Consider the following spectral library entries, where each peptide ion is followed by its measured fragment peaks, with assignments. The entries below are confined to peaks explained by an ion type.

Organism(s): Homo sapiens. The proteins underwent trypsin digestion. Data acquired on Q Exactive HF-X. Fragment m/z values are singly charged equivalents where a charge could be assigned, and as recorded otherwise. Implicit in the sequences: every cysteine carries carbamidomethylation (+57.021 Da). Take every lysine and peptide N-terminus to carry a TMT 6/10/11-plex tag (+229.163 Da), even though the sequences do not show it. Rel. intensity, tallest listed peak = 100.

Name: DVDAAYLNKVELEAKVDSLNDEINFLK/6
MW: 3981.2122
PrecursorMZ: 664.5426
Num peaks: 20
102.055 13 immonium E
120.081 57 immonium F
136.076 75 immonium Y
228.134 10 internal LN
230.170 58 intact tag
376.276 100 y1
472.309 19 internal NK
489.360 63 y2
559.293 35 b3
630.330 38 b4
636.428 27 y3
701.367 79 b5
733.446 10 y4-NH3
750.472 31 y4
864.430 38 b6
1448.815 38 b9
1676.929 9 b11
2347.347 16 b15
2561.442 26 b17
3119.674 17 b22
Conf.: 99%

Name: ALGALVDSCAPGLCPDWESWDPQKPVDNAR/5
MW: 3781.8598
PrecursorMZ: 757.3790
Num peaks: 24
133.043 12 immonium C(cam)
155.081 9 internal PG
159.092 13 immonium W
175.119 6 y1
213.087 4 internal PD
215.103 5 internal VD
230.170 15 intact tag
268.166 7 internal PGL
360.199 12 y3
428.196 8 internal PGLC
471.313 6 b3
542.350 32 b4
640.276 4 internal PGLCPD
655.434 48 b5
671.347 12 y6
754.503 20 b6
869.531 11 b7
1187.631 7 b10
1253.717 100 y9
1368.745 9 y10
1554.819 4 y11
1641.854 16 y12
1956.977 9 y14
2169.057 17 y16
Conf.: 99%

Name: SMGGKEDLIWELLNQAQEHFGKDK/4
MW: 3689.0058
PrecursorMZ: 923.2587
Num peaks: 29
110.071 7 immonium H
120.081 3 immonium F
159.092 4 immonium W
230.170 20 intact tag
376.276 14 y1
526.829 3 y5++
905.584 5 y4
1052.653 5 y5
1163.614 42 b7
1189.710 12 y6
1276.698 16 b8
1318.750 3 y7
1361.789 5 a9
1389.781 21 b9
1446.812 3 y8
1517.847 9 y9
1575.859 7 b10
1676.913 4 a11
1704.905 29 b11
1741.930 3 y11-H2O
1759.944 9 y11
1817.990 19 b12
1873.029 8 y12
1931.069 7 b13
2045.115 5 b14
2115.152 4 y14
2301.239 8 y15
3314.752 3 b23
3690.008 100 p
Conf.: 99%